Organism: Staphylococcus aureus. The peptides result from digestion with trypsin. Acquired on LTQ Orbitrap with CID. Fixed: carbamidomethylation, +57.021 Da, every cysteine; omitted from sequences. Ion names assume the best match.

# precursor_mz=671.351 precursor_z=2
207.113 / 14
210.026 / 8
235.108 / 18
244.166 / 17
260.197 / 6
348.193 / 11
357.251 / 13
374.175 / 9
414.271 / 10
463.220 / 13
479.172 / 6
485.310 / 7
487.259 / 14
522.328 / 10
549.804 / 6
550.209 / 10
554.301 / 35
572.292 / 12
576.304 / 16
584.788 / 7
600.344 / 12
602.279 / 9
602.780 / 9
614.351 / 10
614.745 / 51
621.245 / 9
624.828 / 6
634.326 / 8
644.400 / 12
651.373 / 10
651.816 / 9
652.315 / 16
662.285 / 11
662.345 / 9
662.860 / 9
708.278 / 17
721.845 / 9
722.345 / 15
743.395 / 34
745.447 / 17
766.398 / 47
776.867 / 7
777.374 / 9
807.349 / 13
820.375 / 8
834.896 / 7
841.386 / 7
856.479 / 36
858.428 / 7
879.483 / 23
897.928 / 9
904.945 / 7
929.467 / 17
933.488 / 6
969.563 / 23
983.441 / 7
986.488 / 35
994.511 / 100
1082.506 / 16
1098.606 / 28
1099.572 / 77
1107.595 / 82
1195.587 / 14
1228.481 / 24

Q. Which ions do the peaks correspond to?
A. 207.113 [a2]; 235.108 [b2]; 260.197 [y2]; 348.193 [b3]; 463.220 [b4]; 522.328 [y4]; 554.301 [y9^2+]; 576.304 [b5]; 651.373 [y5]; 662.345 [prec-H2O^2+]; 766.398 [y6]; 820.375 [b7]; 879.483 [y7]; 983.441 [b8]; 994.511 [y8]; 1082.506 [b9]; 1107.595 [y9]; 1195.587 [b10]

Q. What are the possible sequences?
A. AYIDLDEYVLK
Estimated probability: 99%

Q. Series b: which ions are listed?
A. b2, b3, b4, b5, b7, b8, b9 and b10.

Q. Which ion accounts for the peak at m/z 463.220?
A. That peak, m/z 463.220, is b4: the first 4 residues (AYID), charge 1+.

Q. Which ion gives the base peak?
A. m/z 994.511 corresponds to y8, i.e. the last 8 residues (DLDEYVLK), charge 1+.